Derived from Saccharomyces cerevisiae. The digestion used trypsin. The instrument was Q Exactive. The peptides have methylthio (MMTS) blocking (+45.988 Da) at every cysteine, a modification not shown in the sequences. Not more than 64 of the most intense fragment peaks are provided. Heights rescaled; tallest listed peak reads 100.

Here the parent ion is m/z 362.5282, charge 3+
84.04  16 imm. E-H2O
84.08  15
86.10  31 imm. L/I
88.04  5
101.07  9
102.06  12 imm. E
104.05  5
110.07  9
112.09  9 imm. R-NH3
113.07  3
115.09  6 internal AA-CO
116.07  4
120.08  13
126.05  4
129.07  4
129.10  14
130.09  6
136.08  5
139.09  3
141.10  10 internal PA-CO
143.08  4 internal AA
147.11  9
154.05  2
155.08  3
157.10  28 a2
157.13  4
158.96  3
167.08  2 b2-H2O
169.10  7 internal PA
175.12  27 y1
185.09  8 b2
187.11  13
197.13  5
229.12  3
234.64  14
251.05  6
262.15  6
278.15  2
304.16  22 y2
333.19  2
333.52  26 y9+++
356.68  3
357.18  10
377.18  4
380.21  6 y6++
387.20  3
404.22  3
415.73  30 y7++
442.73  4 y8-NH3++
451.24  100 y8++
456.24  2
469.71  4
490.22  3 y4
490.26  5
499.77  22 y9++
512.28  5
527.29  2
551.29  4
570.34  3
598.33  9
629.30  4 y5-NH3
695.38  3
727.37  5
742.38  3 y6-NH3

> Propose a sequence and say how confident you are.
SPAAIRGEER 0.99